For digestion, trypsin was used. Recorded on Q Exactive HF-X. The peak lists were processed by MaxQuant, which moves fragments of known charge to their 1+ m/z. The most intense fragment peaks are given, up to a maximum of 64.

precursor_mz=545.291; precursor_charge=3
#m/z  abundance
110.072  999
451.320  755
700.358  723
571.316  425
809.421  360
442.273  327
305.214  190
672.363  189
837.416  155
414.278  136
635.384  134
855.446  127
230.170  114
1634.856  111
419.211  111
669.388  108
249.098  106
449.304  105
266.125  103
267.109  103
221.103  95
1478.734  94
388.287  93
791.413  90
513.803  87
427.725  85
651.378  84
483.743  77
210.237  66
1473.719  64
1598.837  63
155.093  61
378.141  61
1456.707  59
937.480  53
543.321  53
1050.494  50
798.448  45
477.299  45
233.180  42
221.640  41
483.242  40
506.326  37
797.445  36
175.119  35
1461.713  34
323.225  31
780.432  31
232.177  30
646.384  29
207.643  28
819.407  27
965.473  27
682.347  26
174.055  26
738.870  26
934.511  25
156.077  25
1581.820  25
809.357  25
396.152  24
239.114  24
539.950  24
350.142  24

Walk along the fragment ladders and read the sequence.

For the precursor at m/z 545.291 in charge state 3+, the neutral mass is 1632.851 Da.

y fragments, read from the C-terminus, starting with one water and one proton (19.018):
y1 451.320: +432.302 = K(+304.21)
y? 669.388: +218.068 = a gap that could be A + M(+15.99), or M + S
y? 797.445: +128.057 = Q
y? 934.511: +137.066 = H
From the last y ion to the whole peptide (MH+): 699.35 = a gap of unknown composition

Stepping through the b ions from the N-terminus, beginning from a proton (1.007):
b1 442.273: +441.266 = H with the terminal +304.21
b2 571.316: +129.043 = E
b3 700.358: +129.042 = E
b4 837.416: +137.058 = H
b5 965.473: +128.057 = Q
Mass difference, last b ion to MH+ minus H2O: 650.37 = a gap of unknown composition

Partial sequence: (tmtpro)-HEEHQ<gap 218.068>K(tmtpro).

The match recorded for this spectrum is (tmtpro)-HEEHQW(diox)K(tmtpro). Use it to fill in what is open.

218.068 = W(diox) (calculated 218.069)
Whole peptide: calculated 1632.851 Da, measured 1632.851.

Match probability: 90%
Peak identities: 110.072 is immonium H, 451.320 is y1, 700.358 is b3, 571.316 is b2, 809.421 is a4, 442.273 is b1, 305.214 is cleaved tag, 672.363 is a3, 837.416 is b4, 414.278 is a1, 419.211 is b4^2, 669.388 is y2, 249.098 is int. EH-H2O, 266.125 is int. HQ, 267.109 is int. EH, 651.378 is y2-H2O, 378.141 is int. EEH-H2O, 937.480 is a5, 543.321 is a2, 221.640 is b1^2, 483.242 is b5^2, 797.445 is y3, 819.407 is b4-H2O, 965.473 is b5, 682.347 is b3-H2O, 934.511 is y4, 396.152 is int. EEH, 239.114 is int. EH-CO